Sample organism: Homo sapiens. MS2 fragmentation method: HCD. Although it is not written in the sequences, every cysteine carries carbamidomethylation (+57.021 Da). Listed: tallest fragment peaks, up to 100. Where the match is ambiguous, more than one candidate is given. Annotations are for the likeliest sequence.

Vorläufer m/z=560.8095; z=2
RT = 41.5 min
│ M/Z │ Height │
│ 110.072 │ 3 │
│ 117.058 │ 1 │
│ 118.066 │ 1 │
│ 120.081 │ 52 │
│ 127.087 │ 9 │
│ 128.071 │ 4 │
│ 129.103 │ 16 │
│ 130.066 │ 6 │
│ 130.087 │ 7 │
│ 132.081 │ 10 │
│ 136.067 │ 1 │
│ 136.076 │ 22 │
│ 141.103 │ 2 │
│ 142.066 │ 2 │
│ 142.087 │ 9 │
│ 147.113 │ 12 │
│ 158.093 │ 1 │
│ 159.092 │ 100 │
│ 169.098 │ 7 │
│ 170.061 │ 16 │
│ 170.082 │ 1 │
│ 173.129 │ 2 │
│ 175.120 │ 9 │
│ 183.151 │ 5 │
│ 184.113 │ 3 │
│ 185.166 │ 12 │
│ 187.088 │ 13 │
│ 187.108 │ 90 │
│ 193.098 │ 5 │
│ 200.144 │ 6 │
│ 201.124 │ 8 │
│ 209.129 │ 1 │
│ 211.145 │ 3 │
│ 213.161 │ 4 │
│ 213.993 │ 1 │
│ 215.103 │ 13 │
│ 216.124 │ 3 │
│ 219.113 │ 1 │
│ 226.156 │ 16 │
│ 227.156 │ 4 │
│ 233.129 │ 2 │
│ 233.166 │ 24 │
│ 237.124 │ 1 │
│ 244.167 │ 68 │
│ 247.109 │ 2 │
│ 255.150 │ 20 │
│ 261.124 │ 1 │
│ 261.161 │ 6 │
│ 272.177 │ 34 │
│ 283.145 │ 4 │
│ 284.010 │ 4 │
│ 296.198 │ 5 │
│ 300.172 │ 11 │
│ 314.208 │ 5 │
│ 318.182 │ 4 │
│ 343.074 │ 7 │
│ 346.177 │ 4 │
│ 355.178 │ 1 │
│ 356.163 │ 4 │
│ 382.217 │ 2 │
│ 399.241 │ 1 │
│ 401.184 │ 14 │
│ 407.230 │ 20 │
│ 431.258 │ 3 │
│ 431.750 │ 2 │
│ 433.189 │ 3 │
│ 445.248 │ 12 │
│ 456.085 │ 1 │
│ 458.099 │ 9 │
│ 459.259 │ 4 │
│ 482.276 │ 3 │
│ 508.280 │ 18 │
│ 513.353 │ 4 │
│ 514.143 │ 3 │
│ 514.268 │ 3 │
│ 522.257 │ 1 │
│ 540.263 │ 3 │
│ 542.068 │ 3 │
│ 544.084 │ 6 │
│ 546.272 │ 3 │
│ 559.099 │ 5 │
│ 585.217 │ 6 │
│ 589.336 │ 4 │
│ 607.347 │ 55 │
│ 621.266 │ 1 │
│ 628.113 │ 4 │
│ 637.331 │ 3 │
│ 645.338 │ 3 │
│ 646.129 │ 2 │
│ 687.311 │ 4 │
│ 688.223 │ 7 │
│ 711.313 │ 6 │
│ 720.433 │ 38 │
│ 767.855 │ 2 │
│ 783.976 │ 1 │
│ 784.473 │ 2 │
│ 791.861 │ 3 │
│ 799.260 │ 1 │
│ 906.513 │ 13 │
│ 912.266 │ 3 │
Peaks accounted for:
- y1+, 147.113
- y2+, 244.167
- y3+, 407.230
- y4+, 508.280
- y5+, 607.347
- y6+, 720.433
- y7+, 906.513
- b2+, 215.103
- b3+, 401.184
- b4+, 514.268
- y1-H2O+, 129.103
- y1-NH3+, 130.087
- y2-H2O+, 226.156
- y5-H2O+, 589.336
- y7-NH3++, 445.248
- a2+, 187.108
- internal-VT-CO, 173.129
- internal-IV-CO, 185.166
- internal-VT, 201.124
- internal-IV, 213.161
- internal-YP-CO, 233.129
- internal-YP, 261.124
- internal-WI-CO, 272.177
- internal-IVT-H2O, 296.198
- internal-WI, 300.172
- internal-IVT, 314.208
- internal-VWI, 399.241
- Y immonium, 136.076
- W immonium, 159.092
Leading candidate: DVWIVTYPK (confidence 0.99)
PTMs: none; Chemical formula: C55H81N11O14; Monoisotopic mass: 1119.5964 Da; Error: +7.1 ppm; Share of listed intensity explained: 63%; Backbone bonds with an ion: 7 of 8; Protein: Sulfotransferase 4A1 (SULT4A1, Q9BR01); Residues: 47-55; Organism: Homo sapiens; Neutral mass: 1119.604 Da